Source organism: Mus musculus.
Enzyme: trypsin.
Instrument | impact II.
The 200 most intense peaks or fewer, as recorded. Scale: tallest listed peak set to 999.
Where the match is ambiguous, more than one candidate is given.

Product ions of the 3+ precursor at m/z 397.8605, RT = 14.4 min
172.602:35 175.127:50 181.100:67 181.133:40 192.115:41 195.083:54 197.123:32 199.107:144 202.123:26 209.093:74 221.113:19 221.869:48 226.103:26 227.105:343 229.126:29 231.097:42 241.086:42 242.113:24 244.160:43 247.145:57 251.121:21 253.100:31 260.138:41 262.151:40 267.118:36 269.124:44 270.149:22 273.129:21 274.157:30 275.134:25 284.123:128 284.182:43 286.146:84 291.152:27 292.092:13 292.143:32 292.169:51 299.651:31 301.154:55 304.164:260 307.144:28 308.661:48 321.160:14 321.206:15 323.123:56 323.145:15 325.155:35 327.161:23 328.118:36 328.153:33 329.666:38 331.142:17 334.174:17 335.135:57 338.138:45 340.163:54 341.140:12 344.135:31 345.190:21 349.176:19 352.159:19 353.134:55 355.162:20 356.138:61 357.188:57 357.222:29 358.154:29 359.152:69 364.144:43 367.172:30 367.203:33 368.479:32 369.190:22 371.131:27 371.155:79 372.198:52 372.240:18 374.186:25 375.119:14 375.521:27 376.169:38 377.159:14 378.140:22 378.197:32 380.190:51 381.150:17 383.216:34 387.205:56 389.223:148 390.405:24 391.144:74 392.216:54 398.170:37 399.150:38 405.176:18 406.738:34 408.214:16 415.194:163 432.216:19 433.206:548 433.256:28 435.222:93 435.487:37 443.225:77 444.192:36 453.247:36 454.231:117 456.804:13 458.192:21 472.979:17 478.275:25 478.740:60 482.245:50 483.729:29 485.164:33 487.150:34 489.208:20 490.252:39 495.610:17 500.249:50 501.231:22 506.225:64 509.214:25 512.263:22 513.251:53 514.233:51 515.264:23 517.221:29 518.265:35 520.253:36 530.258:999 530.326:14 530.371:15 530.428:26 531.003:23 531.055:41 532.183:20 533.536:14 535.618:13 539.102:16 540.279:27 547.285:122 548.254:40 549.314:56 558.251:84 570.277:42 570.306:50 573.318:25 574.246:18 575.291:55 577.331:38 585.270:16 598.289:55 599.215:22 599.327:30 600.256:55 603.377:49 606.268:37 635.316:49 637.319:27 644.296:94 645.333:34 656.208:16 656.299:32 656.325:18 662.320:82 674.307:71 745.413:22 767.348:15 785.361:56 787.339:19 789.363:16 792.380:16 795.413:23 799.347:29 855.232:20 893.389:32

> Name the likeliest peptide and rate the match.
KYPEGSPEER (99%)

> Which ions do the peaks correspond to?
530.26 = y4, 433.21 = y3, 227.11 = internal PE, 304.16 = y2, 415.19 = y3-18, 389.22 = b3, 644.30 = b6-18, 286.15 = y2-18, 558.25 = b5-17, 662.32 = b6, 209.09 = internal PE-18, 674.31 = y6, 785.36 = y7-18, 600.26 = y5-17, 575.29 = b5, 372.20 = b3-17, 380.19 = b7^2+, 292.17 = b2, 500.25 = b4-18, 518.27 = b4, 656.30 = y6-18, 274.16 = b2-18, 242.11 = internal GSP, 501.23 = b4-17, 251.12 = b4-17^2+, 355.16 = y9^3+, 323.15 = b6-17^2+